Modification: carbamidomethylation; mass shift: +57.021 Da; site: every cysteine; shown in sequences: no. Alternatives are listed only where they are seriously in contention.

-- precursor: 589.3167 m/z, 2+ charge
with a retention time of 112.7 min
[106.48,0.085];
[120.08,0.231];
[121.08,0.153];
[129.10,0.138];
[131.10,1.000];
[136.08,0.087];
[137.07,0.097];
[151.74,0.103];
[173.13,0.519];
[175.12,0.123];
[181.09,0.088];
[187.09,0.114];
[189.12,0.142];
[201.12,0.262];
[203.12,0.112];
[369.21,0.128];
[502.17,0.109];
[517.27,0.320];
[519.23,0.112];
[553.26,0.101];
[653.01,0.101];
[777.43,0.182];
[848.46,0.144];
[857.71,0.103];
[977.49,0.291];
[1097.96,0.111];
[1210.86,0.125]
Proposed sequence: TVEAFIPSTGR, probability 0.99
Molecular formula: C52H84N14O17 | Precursor error: +4.2 ppm | Share of listed intensity explained: 41% | Bonds covered: 5 of 10 | Observed mass: 1176.619 Da | Specificity: one end was not made by the enzyme
Peak identities:
ion	m/z
Imm-F	120.08
a2	173.13
y1	175.12
b2	201.12
y5	517.27
y7	777.43
y8	848.46
y9	977.49

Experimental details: Sample: Physcomitrium patens. Recorded for this sample: material: protonema; treatment: low light; mixed genotypes: wild type background (plastid roGFP2 sensor line) and gr1 knockout. Proteolysis was carried out with trypsin. Instrument and fragmentation method: Q Exactive, HCD.